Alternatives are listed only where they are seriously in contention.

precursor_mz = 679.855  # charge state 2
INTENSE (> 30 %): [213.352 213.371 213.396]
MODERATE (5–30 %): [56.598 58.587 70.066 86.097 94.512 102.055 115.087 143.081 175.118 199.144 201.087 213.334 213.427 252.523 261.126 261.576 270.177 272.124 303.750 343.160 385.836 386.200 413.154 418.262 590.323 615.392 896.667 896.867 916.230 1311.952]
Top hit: AAEAAINQAATTAR
Conf.: 80%
Peaks accounted for: [(175.118, "y1"), (590.323, "y6"), (143.081, "b2"), (272.124, "b3"), (343.160, "b4"), (115.087, "a2"), (86.097, "immonium L/I"), (102.055, "immonium E")]

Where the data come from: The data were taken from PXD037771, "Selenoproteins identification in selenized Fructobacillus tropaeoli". The sample was prepared from Fructobacillus tropaeoli. Experimental condition: strain: CRL 2034; material: cell-free extract; medium: MRSf; time: 24 h growth; extract: size-exclusion chromatography selenium peak fraction, trypsin digest. The sample was digested using trypsin. Acquisition details: instrument Q Exactive HF, fragmentation HCD.